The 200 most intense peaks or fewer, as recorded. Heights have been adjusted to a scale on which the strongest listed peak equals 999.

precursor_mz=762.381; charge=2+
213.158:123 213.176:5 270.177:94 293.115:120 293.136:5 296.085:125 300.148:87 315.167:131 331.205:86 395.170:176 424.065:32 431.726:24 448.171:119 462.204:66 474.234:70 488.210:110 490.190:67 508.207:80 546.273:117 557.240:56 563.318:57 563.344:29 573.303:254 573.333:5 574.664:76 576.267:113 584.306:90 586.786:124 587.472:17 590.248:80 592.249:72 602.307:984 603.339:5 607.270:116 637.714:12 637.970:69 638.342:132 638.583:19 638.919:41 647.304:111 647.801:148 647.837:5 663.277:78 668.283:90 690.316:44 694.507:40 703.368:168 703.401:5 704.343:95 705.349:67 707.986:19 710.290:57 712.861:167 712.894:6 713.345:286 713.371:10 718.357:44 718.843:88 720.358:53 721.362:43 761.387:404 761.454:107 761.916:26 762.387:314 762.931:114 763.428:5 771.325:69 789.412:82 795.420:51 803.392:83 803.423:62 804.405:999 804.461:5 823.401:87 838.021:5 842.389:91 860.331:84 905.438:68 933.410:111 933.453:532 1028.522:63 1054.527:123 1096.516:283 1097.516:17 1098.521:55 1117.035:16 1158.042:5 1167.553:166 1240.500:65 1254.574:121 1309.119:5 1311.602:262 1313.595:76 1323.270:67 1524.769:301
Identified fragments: y6 602.307; y7 703.368; y8 804.405; y9 933.453; y10 1096.516; y11 1167.553; y12 1254.574; y13 1311.602; y14^2 712.861; b2 213.158; b3 270.177; b7 720.358; y6-H2O 584.306; y13-H2O^2 647.304; y13-NH3^2 647.801; y14-NH3^2 704.343; b6-H2O 573.303; b8-H2O 803.392; parent^2 762.387; internal-YE 293.115; b7+i 721.362; y10+i 1097.516
Best match: VIGSAYETTPGATEK
ID confidence: 0.99
Other contenders: none found
Elemental formula: C66H106N16O25; Calculated mass: 1522.7515 Da; Bonds covered: 9 of 14; Protein match: hydroxyacylglutathione hydrolase (PBK173_000228600, A0A113RS93); Position in protein: 79-93; Species: Plasmodium berghei; Neutral mass: 1522.747 Da; Order not fixed by the main ion series: P10-K15

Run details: Proteolysis was carried out with trypsin.